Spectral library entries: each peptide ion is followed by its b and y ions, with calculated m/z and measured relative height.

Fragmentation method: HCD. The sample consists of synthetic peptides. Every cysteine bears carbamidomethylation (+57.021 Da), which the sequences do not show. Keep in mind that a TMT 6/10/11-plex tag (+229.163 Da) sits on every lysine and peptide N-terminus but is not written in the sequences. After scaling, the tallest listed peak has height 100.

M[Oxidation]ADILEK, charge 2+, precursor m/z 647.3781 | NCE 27
376.276 60 y1
377.206 35 b1
448.243 13 b2
505.318 30 y2
563.270 76 b3
618.402 39 y3
676.354 16 b4
731.486 100 y4
789.438 13 b5
846.513 19 y5
917.551 33 y6
918.480 17 b6

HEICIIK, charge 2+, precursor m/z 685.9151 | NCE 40
367.229 73 b1
376.276 92 y1
489.360 43 y2
496.272 100 b2
602.444 19 y3
609.356 34 b3
762.474 40 y4
769.386 49 b4
875.559 14 y5
882.471 23 b5
995.555 10 b6
1004.601 15 y6

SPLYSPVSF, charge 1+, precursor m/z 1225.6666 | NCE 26
317.202 14 b1
449.239 9 y4
527.339 18 b3
536.271 4 y5
690.402 51 b4
699.335 1 y6
777.434 100 b5
874.487 2 b6
909.472 39 y8
973.556 31 b7
1060.588 27 b8

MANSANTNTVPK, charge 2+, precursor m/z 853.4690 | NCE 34
361.211 11 b1
376.276 18 y1
432.248 7 b2
473.328 100 y2
546.291 10 b3
572.397 7 y3
633.323 7 b4
673.445 4 y4
704.360 9 b5
787.488 3 y5
818.403 12 b6
888.535 4 y6
919.451 5 b7
1002.578 3 y7
1033.493 9 b8
1134.541 17 b9
1233.609 21 b10
1345.727 2 y11

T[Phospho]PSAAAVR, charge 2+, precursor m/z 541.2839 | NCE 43
175.119 100 y1
274.187 6 y2
336.195 4 y7²⁺
345.224 6 y3
411.184 24 b1
416.262 11 y4
487.299 14 y5
574.331 33 y6
666.306 6 b4
671.383 94 y7
737.343 5 b5